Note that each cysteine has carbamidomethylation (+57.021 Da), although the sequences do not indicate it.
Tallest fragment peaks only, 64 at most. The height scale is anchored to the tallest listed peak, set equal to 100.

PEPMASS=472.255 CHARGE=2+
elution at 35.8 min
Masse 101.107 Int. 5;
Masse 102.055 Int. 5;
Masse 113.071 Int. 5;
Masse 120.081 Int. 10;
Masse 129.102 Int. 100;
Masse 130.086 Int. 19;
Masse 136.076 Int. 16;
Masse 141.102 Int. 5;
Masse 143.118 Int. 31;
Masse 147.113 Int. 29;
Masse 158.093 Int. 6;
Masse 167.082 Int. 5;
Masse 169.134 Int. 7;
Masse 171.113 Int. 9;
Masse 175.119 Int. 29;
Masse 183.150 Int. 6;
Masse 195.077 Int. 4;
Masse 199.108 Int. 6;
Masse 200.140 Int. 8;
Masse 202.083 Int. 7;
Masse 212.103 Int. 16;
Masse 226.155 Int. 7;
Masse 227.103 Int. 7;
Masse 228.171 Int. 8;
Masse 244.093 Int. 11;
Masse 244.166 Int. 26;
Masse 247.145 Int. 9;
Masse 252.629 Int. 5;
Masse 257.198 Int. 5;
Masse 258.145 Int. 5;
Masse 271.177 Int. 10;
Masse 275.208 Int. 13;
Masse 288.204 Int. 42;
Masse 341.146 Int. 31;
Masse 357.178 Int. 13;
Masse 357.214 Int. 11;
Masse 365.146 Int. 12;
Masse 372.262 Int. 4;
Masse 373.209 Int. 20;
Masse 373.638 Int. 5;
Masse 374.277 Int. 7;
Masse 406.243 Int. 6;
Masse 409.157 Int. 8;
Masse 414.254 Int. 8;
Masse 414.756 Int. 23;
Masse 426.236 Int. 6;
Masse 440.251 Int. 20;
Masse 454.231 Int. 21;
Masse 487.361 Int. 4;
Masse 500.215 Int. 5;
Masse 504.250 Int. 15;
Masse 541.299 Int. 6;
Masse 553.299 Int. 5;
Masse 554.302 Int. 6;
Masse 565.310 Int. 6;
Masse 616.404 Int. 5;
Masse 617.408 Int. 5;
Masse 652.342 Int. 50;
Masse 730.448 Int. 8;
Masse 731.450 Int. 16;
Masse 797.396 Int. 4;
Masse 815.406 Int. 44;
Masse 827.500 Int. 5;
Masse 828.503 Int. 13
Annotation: 175.119 y1 +R, 288.204 y2 +I, 565.310 y4 +NY, 652.342 y5 +S, 815.406 y6 +Y, 158.093 y1-NH3, 271.177 y2-NH3, 797.396 y6-H2O, 101.107 a1, 365.146 internal-YSN, 136.076 immonium Y
Proposed sequence: KYSNYIR
Reliability: 99%
Lower-ranked matches: none found
Modified residues: none; Explained intensity: 26%; Source protein: Chaperone protein HtpG (htpG, Q8RGH4); Location: 198-204; Protein's organism: Fusobacterium nucleatum
Another precursor seems to contribute: IPNEIVKK (2+), giving 147.113 y1, 275.208 y2, 374.277 y3, 454.231 b4, 487.361 y4, 616.404 y5, 730.448 y6, 827.500 y7

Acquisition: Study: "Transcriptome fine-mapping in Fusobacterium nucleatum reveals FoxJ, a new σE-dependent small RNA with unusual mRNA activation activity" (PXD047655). Biological source: Fusobacterium nucleatum subsp. nucleatum ATCC 23726. Experimental condition: strain: ATCC 23726; material: cells; genome: NZ_CP028109.1. Proteins were subjected to digestion with trypsin. MS instrument: Orbitrap Fusion | fragmentation: HCD.